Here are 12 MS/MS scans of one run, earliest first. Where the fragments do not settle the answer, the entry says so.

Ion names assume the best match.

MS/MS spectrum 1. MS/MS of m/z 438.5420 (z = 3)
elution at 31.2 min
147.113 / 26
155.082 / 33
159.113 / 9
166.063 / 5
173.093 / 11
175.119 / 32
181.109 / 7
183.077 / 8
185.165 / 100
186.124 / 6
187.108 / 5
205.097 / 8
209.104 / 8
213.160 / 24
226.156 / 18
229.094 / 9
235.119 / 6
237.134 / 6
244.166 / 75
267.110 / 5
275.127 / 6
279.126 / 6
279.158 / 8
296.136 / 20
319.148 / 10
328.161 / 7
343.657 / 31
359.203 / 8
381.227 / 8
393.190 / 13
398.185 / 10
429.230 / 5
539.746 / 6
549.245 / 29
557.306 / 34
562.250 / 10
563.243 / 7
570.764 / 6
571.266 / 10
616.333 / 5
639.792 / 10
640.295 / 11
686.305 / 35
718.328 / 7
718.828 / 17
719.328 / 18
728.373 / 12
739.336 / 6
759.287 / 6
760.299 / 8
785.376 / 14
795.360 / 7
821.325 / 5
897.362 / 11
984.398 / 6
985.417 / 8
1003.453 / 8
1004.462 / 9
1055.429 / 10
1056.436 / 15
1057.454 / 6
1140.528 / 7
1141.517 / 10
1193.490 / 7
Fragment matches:
y1+ +R: 175.12
y4+ +C(cam)VD: 549.25
y4++: 275.13
y5+ +H: 686.31
y5++: 343.66
y6+ +V: 785.38
y6++: 393.19
b2-H2O+: 183.08
a2+: 173.09
NNV internal: 328.16
Top hit: EANNVVHC(cam)VDR with an M+1 precursor (0.80)

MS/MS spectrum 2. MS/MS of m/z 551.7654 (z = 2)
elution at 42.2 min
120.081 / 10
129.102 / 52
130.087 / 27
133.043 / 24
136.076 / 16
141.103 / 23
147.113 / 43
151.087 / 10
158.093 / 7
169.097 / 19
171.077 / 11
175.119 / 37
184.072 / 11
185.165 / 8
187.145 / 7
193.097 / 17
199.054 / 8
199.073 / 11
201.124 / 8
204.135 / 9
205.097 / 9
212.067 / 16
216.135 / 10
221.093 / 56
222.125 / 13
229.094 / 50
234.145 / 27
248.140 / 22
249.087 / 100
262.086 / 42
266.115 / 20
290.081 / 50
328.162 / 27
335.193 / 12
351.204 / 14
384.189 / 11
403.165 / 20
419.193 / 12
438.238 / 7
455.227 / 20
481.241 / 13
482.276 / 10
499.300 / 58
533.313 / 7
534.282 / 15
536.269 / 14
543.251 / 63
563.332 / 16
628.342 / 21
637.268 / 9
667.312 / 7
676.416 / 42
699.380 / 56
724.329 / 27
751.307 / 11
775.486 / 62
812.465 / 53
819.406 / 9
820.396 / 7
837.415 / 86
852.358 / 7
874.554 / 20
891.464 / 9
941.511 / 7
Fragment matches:
y1+ +K: 147.11
y2+ +S: 234.15
y3+ +T: 335.19
y5+ +SN: 536.27
y6+ +M: 667.31
y7+ +G: 724.33
y8+ +L: 837.42
b2+ +KD(na): 266.12
y1-H2O+: 129.10
y1-NH3+: 130.09
y2-H2O+: 216.14
y8-H2O+: 819.41
y8-NH3+: 820.40
b2-NH3+: 249.09
b4-NH3+: 419.19
b6-NH3+: 637.27
b7-NH3+: 751.31
b8-NH3+: 852.36
a3+: 351.20
p-NH3++: 543.25
Top hit: KDLGMSNTSK with a sodium ion in place of a proton (+21.982 Da) (unlocalised) (0.90)

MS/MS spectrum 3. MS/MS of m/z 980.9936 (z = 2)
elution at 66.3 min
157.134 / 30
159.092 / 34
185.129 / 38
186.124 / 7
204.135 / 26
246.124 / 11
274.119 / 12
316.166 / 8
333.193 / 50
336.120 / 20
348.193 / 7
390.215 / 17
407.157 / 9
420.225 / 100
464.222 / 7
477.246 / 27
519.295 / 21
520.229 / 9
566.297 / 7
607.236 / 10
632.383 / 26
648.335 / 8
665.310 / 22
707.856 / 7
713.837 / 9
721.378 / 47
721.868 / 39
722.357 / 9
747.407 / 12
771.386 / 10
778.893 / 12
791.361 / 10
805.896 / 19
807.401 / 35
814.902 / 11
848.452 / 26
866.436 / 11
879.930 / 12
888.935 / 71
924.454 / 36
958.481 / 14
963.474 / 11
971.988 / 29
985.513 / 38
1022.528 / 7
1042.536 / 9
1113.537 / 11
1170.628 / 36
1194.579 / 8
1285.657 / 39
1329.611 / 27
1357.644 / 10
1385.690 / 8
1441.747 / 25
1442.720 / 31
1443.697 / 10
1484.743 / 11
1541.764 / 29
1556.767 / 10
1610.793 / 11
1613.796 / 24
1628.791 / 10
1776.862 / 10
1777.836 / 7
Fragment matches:
y2+ +WK: 333.19
y3+ +S: 420.23
y4+ +V: 519.30
y5+ +L: 632.38
y6+ +D: 747.41
y7+ +T: 848.45
y8+ +H: 985.51
y9+ +K(cam): 1170.63
y10+ +D: 1285.66
y12+ +GV: 1441.75
y12++: 721.38
y13+ +D: 1556.77
y13++: 778.89
y14+ +G: 1613.80
y14++: 807.40
y15+ +Y: 1776.86
y15++: 888.94
y16++ +A: 924.45
b2+ +IA: 185.13
b3+ +Y: 348.19
b8+: 791.36
b10+ +K(cam)H: 1113.54
b12+ +TD: 1329.61
b12++: 665.31
b14+ +LV: 1541.76
b14++: 771.39
b15+ +S: 1628.79
b15++: 814.90
y2-NH3+: 316.17
y15-H2O++: 879.93
b15-H2O+: 1610.79
b15-H2O++: 805.90
a2+: 157.13
p-H2O++: 971.99
SW-CO internal: 246.12
SW internal: 274.12
YGD internal: 336.12
AYGD internal: 407.16
Imm-W: 159.09
Top hit: IAYGDGVDK(cam)HTDLVSWK (0.60) or IAYGDGVDKH(cam)TDLVSWK (0.15)
These differ only in where the modification sits.

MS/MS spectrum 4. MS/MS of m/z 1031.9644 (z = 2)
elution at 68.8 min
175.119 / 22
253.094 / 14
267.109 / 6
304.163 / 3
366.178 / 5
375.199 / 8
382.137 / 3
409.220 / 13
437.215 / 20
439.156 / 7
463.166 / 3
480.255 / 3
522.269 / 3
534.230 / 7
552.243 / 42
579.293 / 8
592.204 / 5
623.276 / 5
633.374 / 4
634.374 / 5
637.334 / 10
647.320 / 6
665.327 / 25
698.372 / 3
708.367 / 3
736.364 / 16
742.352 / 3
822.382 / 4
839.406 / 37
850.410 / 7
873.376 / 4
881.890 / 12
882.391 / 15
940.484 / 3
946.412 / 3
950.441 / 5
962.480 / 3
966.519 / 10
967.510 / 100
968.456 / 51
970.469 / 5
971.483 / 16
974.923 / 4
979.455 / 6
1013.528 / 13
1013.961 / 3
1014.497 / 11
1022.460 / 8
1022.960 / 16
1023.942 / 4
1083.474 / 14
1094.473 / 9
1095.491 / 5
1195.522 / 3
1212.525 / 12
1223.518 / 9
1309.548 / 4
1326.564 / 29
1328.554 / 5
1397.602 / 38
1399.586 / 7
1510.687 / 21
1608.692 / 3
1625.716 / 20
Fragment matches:
y1+ +R: 175.12
y2+ +E: 304.16
y3+ +A: 375.20
y4+ +F: 522.27
y5+ +G: 579.29
y6+ +Y: 742.35
y7+ +P: 839.41
y8+ +E: 968.46
y9+ +D: 1083.47
y10+ +E: 1212.53
y11+ +N: 1326.56
y12+ +A: 1397.60
y13+ +L: 1510.69
y14+ +D: 1625.72
y15++ +H: 881.89
y16++ +E: 946.41
y17++ +G: 974.92
b4+: 437.22
b5+ +D: 552.24
b6+ +L: 665.33
b7+ +A: 736.36
b8+ +N: 850.41
b9+ +E: 979.46
b10+ +D: 1094.47
b11+ +E: 1223.52
y7-NH3+: 822.38
y8-H2O+: 950.44
y11-NH3+: 1309.55
y14-NH3+: 1608.69
y15-NH3++: 873.38
b5-H2O+: 534.23
b6-H2O+: 647.32
a4+: 409.22
a6+: 637.33
a7+: 708.37
a11+: 1195.52
p-H2O++: 1022.46
p-NH3++: 1022.96
HD internal: 253.09
EH internal: 267.11
HDL internal: 366.18
EHD internal: 382.14
GEHD internal: 439.16
y15++ M+1: 882.39
Top hit: LGEHDLANEDEPYGFAER with an M+1 precursor (0.99)
Modifications: none
Backbone bonds with an ion: 17 of 17
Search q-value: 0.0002

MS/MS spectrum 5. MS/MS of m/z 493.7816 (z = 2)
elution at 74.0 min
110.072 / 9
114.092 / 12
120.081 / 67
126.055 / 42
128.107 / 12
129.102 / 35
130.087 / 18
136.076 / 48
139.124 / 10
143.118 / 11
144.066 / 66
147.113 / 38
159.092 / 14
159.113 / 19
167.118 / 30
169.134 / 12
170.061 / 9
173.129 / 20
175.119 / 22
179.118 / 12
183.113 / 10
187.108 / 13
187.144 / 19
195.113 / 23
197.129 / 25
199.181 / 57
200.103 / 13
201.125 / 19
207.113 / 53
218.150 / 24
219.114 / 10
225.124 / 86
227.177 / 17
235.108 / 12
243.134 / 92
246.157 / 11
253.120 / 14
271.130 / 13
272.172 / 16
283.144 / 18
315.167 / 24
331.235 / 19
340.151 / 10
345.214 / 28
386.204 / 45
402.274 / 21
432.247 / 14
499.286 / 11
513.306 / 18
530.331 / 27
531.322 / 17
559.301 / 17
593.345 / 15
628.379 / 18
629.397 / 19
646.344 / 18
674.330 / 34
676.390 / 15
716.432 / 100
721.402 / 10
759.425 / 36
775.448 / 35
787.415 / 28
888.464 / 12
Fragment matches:
y1+ +K: 147.11
y2+ +A: 218.15
y3+ +L: 331.24
y4+ +A: 402.27
y5+ +Q: 530.33
y6+ +V: 629.40
y7+ +S: 716.43
b2+ +(ac)-EV: 271.13
y1-H2O+: 129.10
y1-NH3+: 130.09
y2-NH3+: 201.13
y5-NH3+: 513.31
b2-H2O+: 253.12
b3-H2O+: 340.15
a1+: 144.07
a2+: 243.13
SVQ internal: 315.17
SVQA internal: 386.20
Top hit: (ac)-EVSVQALAK (0.45)

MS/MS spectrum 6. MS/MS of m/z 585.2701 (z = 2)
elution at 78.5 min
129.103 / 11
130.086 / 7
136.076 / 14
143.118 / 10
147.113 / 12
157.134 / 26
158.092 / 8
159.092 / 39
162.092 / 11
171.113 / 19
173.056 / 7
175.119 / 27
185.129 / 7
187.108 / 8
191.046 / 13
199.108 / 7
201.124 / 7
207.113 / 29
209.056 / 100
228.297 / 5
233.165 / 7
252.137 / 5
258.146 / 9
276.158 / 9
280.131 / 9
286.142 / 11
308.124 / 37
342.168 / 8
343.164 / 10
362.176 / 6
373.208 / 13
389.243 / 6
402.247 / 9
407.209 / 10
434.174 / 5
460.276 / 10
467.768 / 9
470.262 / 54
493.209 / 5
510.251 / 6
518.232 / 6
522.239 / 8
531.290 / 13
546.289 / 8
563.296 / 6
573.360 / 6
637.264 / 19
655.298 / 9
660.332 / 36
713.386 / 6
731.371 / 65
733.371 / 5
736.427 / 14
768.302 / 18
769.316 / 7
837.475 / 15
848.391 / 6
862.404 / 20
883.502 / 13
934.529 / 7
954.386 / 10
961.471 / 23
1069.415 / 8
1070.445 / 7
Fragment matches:
y1+ +R: 175.12
y3+ +NL: 402.25
y4+ +E: 531.29
y5+ +E: 660.33
y6+ +A: 731.37
y7+ +M: 862.40
y8+ +V: 961.47
b2+ +E(na)G: 209.06
b3+ +V: 308.12
y1-NH3+: 158.09
b2-H2O+: 191.05
a3+: 280.13
Top hit: EGVMAEENLR plus a sodium ion in place of a proton (+21.982 Da), site not determined (0.90)

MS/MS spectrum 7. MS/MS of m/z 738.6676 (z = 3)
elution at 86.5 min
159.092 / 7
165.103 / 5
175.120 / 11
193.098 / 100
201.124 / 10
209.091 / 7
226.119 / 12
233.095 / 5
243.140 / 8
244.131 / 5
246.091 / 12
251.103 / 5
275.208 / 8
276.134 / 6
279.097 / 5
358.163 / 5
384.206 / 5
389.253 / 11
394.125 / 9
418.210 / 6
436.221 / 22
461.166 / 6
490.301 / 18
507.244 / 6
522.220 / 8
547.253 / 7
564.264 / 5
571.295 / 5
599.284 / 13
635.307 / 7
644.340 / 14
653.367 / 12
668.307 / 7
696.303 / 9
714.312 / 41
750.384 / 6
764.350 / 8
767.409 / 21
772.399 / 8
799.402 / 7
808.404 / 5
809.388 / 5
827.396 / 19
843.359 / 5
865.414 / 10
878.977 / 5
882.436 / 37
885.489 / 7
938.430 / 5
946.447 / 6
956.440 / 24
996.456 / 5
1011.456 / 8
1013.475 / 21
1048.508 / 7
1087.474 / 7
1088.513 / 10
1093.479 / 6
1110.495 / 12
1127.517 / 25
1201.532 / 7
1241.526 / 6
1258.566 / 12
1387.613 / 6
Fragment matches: no ion series assigned
Top hit: unidentified

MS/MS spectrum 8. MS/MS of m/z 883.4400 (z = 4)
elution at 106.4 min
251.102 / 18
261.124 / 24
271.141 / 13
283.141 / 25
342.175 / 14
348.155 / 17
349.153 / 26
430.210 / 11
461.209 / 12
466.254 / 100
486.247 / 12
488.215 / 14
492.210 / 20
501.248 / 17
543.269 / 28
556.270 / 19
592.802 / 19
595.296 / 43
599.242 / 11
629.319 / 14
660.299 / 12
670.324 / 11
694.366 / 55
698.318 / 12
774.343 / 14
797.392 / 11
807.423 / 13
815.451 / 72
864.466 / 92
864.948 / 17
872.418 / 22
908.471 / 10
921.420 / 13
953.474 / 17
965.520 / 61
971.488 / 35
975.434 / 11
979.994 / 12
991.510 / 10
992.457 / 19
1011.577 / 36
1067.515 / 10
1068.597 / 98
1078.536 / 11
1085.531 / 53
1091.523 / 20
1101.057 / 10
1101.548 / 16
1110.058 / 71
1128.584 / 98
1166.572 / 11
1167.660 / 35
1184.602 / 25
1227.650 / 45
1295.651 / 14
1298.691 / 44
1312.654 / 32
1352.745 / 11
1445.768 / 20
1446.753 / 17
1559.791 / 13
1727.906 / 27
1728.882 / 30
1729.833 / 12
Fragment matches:
y4+: 466.25
y5+ +E: 595.30
y6+ +V: 694.37
y8+ +GI: 864.47
y9+ +T: 965.52
y10+ +Y: 1128.58
y11+ +V: 1227.65
y12+ +A: 1298.69
y13+ +F: 1445.77
y14+ +N: 1559.79
y16+ +PA: 1727.91
y19++ +SGS: 979.99
y21++ +PY: 1110.06
b5+: 629.32
b7+ +WG: 872.42
b8+ +V: 971.49
b8++: 486.25
b9+ +N: 1085.53
b9++: 543.27
b10+ +V: 1184.60
b10++: 592.80
b11+ +Q: 1312.65
y21-NH3++: 1101.55
b6-H2O+: 797.39
b8-H2O+: 953.47
b9-H2O+: 1067.52
YS internal: 251.10
PY internal: 261.12
GVN internal: 271.14
PAN internal: 283.14
PYS internal: 348.16
PANF internal: 430.21
PYSGS internal: 492.21
PANFA internal: 501.25
Top hit: (ac)-LKSEEWGVNVQPYSGSPANFAVYTGIVEPHGR (0.45)

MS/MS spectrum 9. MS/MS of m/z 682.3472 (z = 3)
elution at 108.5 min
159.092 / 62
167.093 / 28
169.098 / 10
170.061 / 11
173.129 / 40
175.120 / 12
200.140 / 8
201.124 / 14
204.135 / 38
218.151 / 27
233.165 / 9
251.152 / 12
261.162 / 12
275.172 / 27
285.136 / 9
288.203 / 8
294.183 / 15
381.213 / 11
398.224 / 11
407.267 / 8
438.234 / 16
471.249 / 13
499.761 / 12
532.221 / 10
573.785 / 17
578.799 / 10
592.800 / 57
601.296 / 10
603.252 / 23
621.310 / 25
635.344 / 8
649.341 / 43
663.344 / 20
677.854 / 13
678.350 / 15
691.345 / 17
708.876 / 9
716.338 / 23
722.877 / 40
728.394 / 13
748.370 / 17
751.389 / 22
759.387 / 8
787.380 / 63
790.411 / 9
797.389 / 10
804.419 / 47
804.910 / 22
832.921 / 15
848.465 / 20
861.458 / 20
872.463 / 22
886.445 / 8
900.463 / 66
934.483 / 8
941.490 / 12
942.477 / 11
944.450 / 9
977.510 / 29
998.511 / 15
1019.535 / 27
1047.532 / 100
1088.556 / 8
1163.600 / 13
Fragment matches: no ion series assigned
Top hit: unidentified

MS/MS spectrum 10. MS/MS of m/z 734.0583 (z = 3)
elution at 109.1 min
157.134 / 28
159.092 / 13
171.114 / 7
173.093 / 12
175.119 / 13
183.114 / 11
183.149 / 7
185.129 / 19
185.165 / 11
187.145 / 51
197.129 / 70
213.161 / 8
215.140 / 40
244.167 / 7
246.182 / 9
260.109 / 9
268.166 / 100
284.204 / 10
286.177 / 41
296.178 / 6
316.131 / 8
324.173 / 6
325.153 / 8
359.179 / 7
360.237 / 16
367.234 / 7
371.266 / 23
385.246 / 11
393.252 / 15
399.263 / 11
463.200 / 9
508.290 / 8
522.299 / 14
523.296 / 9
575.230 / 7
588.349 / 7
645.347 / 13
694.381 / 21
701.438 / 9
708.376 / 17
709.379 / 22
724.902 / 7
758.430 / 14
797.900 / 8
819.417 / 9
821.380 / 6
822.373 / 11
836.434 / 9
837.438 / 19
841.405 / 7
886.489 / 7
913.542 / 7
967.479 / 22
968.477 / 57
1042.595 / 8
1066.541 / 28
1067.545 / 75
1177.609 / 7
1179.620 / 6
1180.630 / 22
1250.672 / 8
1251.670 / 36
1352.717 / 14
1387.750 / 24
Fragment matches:
y1+ +R: 175.12
y4+ +AYV: 508.29
y5+ +H: 645.35
y6+ +L: 758.43
y7+ +Q: 886.49
y9+ +YQ: 1177.61
y11+ +PL: 1387.75
y11++: 694.38
b2-H2O+: 324.17
Imm-W: 159.09
Top hit: (ac)-LWEDVKPLYQQLHAYVR (0.35)

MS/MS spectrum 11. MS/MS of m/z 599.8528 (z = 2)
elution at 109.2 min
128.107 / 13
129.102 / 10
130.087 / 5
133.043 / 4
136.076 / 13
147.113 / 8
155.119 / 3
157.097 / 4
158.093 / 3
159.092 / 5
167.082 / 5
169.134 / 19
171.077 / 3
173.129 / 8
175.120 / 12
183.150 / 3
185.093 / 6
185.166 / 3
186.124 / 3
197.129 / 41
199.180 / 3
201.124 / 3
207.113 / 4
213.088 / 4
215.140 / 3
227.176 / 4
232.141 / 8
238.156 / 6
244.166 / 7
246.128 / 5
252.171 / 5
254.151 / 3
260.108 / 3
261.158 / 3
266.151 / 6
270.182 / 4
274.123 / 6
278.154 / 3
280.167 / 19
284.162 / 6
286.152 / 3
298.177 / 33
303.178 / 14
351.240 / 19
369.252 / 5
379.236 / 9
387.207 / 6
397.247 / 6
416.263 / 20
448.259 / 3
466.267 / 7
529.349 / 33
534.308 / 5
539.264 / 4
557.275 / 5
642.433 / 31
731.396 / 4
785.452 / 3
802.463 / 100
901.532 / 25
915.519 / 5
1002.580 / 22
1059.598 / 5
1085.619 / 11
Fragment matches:
y1+ +R: 175.12
y2+ +G: 232.14
y3+ +A: 303.18
y4+ +L: 416.26
y5+ +L: 529.35
y6+ +I: 642.43
y7+ +C(cam): 802.46
y8+ +V: 901.53
y9+ +T: 1002.58
y10+ +G: 1059.60
b2+ +(+26)-IG: 197.13
b3+ +T: 298.18
b4+ +V: 397.25
b5+ +C(cam): 557.28
y1-NH3+: 158.09
y3-NH3+: 286.15
b3-H2O+: 280.17
b4-H2O+: 379.24
b5-H2O+: 539.26
a2+: 169.13
a3+: 270.18
a4+: 369.25
TV-CO internal: 173.13
IL-CO internal: 199.18
TV internal: 201.12
IL internal: 227.18
C(cam)I-CO internal: 246.13
VC(cam) internal: 260.11
C(cam)I internal: 274.12
C(cam)IL internal: 387.21
Imm-C(cam): 133.04
Top hit: (+26)-IGTVC(cam)ILLAGR (0.85)
Modifications: an acetaldehyde adduct on the N-terminus and carbamidomethylation on C5
Backbone bonds with an ion: 10 of 10
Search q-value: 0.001

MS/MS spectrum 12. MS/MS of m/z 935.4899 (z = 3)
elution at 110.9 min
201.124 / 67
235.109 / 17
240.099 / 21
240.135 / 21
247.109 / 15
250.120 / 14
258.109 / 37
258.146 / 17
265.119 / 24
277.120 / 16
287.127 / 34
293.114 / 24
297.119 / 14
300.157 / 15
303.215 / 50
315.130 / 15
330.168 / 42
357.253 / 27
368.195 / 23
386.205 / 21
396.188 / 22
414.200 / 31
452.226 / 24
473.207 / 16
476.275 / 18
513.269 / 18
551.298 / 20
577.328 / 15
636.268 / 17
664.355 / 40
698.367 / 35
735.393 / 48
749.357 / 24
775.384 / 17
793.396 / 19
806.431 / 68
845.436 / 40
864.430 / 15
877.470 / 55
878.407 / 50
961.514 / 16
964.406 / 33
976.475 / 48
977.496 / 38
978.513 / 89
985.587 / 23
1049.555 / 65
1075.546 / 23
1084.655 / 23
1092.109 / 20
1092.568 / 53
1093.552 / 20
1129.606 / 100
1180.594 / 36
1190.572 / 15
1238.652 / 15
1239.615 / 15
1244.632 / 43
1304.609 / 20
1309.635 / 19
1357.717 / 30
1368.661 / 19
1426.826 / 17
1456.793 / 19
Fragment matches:
y2+ +KR: 303.22
y8+: 985.59
y9+ +V: 1084.66
y12+ +QN(deam)V: 1426.83
y20++: 1092.11
b2+ +SL: 201.12
b3+ +E: 330.17
Top hit: SLEYESQGQGSIVQN(deam)VVNNLIIDKR (0.75) or SLEYESQGQGSIVQ(deam)NVVNNLIIDKR (0.10)
These differ only in where the modification sits.

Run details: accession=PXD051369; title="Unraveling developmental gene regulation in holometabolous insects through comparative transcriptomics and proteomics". The sample was prepared from Bombyx mori. Proteolytic enzyme: trypsin. Peptides were fragmented with HCD and the spectra were recorded on Orbitrap Exploris 480.